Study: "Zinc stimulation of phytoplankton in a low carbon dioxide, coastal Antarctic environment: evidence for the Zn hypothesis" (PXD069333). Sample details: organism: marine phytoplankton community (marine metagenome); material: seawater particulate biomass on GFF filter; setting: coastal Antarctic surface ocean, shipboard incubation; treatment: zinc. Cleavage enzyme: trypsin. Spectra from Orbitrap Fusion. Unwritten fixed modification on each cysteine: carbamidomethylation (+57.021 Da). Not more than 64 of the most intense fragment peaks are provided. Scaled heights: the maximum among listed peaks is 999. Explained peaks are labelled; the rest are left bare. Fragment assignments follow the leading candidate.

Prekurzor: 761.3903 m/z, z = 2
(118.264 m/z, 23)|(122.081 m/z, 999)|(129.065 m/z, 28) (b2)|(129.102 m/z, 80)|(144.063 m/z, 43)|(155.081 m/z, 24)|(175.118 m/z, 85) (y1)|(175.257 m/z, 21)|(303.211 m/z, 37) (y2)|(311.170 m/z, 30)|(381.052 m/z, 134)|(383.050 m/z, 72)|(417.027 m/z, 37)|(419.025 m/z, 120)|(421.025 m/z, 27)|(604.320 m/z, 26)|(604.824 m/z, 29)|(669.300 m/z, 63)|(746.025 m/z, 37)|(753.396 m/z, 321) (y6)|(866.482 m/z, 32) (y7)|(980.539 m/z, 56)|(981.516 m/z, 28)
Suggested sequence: GAADGGLNIPHSEKR (0.99)
Modifications: none; Elemental formula: C63H104N22O22; Calculated monoisotopic mass: 1520.7696 Da; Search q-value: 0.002; Observed mass: 1520.766 Da; Stretches of unproven order: G1-A2, A3-N8, P10-E13